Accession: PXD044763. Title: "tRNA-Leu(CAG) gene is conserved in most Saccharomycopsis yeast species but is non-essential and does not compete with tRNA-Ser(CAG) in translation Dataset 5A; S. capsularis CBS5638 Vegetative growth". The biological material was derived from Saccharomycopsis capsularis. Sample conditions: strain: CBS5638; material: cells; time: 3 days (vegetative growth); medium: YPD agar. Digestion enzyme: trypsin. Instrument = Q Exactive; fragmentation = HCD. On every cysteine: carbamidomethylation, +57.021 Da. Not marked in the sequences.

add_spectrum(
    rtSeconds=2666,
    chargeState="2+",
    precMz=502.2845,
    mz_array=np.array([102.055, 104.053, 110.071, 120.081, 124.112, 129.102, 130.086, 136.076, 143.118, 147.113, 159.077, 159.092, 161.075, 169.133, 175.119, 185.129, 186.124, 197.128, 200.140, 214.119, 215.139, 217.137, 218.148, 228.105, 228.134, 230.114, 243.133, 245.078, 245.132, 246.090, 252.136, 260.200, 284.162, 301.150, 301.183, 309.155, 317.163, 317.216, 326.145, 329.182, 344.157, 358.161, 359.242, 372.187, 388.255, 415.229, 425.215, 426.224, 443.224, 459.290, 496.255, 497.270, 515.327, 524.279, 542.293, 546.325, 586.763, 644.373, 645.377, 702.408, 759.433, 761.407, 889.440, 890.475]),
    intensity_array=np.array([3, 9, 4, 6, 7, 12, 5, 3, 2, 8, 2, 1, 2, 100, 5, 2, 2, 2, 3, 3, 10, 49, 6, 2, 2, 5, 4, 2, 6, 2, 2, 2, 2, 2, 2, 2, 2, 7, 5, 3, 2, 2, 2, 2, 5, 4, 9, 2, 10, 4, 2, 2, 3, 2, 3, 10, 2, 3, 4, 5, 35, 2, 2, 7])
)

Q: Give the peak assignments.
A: Imm-M = 104.053, y1-H2O = 129.102, y1-NH3 = 130.086, y1 = 147.113, y2-H2O = 200.140, int(GGV) = 214.119, a2 = 217.137, y2 = 218.148, int(SAA) = 230.114, b2 = 245.132, int(MGG) = 246.090, int(GGVS) = 301.150, y3 = 317.216, int(VSAA) = 329.182, y4 = 388.255, y5 = 459.290, y6 = 546.325, y8 = 702.408, y9 = 759.433, y10 = 890.475

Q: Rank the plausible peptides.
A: LMGGVSAAVAK
Certainty: high

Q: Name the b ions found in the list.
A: b2.

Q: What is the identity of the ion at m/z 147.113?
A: The peak at m/z 147.113 belongs to y1, i.e. the last residue (K), charge 1+.

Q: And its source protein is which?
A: ADP/ATP translocase (DASC09_022960, A0AAV5QJW1, Saccharomycopsis crataegensis), residues 10 to 20.